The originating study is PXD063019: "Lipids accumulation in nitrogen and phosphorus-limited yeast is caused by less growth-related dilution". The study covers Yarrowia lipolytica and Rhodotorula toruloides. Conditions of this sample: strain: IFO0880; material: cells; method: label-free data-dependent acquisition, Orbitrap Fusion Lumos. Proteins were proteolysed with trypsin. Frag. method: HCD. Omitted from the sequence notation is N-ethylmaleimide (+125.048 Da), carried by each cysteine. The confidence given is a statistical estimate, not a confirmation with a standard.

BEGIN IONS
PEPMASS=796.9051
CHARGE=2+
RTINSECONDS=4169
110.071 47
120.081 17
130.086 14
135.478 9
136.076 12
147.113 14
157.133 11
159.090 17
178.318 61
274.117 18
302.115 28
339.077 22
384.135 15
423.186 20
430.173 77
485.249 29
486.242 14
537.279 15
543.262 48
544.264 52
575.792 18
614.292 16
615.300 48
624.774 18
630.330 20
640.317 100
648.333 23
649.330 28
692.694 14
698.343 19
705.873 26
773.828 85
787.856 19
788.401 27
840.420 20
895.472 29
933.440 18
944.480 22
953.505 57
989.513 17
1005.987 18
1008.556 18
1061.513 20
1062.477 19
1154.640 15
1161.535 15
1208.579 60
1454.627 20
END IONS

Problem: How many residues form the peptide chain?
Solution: Number of residues: 13.

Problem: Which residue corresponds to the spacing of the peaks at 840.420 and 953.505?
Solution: With a residue mass of 113.084, leucine or isoleucine (L/I) matches the gap of 113.085.

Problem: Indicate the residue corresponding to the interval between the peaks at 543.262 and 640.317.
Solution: A difference of 97.055 is observed; it matches proline (P), residue mass 97.053.

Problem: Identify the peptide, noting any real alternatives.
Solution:
1) WFNHLAALPPCAK (0.99)

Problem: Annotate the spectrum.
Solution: 640.317 = y5, 953.505 = b8, 543.262 = y4, 110.071 = imm. H, 895.472 = y8, 788.401 = parent-NH3(2+), 630.330 = y11(2+), 840.420 = b7, 698.343 = b5, 1008.556 = y9, 120.081 = imm. F, 159.090 = imm. W, 147.113 = y1, 130.086 = y1-NH3

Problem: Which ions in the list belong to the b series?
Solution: b5, b7 and b8.

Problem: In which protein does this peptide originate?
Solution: glutamate--tRNA ligase (FGENESH: predicted gene_13.274, A0A0K3CNL8, Rhodotorula toruloides), residues 160 to 172.

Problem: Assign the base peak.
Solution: m/z 640.317 corresponds to y5, i.e. the last 5 residues (PPCAK), charge 1+.

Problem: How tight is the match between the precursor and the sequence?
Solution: Theoretical m/z 796.9058; mass error -0.8 ppm.